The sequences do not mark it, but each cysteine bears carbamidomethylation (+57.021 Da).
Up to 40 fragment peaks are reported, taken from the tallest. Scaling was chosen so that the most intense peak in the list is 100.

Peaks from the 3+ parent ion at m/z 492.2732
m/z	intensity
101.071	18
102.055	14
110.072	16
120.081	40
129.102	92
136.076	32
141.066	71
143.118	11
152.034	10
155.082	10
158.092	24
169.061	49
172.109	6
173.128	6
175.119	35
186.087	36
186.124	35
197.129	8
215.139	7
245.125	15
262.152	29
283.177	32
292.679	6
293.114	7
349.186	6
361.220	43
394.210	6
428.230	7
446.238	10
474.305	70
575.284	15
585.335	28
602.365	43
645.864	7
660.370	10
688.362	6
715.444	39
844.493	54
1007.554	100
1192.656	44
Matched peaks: 175.119 is y1 +R | 262.152 is y2 +S | 361.220 is y3 +V | 474.305 is y4 +L | 602.365 is y5 +Q | 715.444 is y6 +L | 844.493 is y7 +E | 1007.554 is y8 +Y | 186.087 is b2 +AN | 245.125 is y2-NH3 | 172.109 is y3-H2O^2 | 585.335 is y5-NH3 | 292.679 is y5-H2O^2 | 169.061 is b2-NH3 | 158.092 is a2 | 155.082 is internal PG | 186.124 is internal GK | 283.177 is internal PGK | 293.114 is internal YE | 349.186 is internal GKY | 446.238 is internal PGKY | 575.284 is internal PGKYE | 101.071 is imm. Q | 102.055 is imm. E | 136.076 is imm. Y
Rank 1: ANPGKYELQLVSR
Estimated confidence: 0.99
Error: +2.6 ppm
Intensity explained: 69%
Bonds covered: 9 of 12
Precursor neutral mass: 1473.798 Da
Order taken from the database: A1-N2, P3-K5

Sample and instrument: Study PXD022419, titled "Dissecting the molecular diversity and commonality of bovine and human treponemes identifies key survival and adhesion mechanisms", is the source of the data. Protease used: trypsin. Acquired on Q Exactive.